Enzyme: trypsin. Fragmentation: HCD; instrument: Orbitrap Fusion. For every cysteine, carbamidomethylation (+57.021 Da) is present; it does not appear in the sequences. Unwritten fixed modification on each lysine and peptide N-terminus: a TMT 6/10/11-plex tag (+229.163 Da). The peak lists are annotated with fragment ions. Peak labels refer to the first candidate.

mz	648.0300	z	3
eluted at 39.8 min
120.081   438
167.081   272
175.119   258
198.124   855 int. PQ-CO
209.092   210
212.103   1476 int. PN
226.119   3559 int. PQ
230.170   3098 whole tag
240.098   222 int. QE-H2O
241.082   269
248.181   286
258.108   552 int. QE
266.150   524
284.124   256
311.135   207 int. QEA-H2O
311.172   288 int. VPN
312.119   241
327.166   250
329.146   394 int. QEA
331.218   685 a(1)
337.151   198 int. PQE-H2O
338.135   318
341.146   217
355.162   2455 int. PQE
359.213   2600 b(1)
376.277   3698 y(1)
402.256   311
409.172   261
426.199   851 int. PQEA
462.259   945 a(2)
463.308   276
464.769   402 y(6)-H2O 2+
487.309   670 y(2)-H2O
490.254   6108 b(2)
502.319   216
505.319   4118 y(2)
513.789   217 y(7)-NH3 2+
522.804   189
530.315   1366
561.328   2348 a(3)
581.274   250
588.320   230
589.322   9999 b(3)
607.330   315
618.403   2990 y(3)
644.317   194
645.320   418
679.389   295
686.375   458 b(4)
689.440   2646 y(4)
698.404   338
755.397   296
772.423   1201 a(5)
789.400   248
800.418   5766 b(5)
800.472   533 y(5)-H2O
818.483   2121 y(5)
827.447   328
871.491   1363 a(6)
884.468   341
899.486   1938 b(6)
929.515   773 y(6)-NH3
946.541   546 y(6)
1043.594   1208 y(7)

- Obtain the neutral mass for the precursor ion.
  1941.068 Da, i.e. (m/z − 1.00728) × 3.

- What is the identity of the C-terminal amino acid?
  Residue: lysine (K).

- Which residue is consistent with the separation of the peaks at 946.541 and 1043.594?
  The gap amounts to 97.053; the matching residue is proline (P) at residue mass 97.053.

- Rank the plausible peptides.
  {"EMVPNVPQEALEK": "99%"}

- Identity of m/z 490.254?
  The signal at m/z 490.254 is annotated b(2): the first 2 residues (EM), charge 1+.

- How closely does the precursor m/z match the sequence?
  The calculated m/z equals 648.0288; accordingly, the error equals +1.8 ppm.

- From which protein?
  von Willebrand factor A domain-containing protein 8 (Vwa8, A0A0G2K3W1), residues 621 to 633 (other genes whose proteins hold it: 1).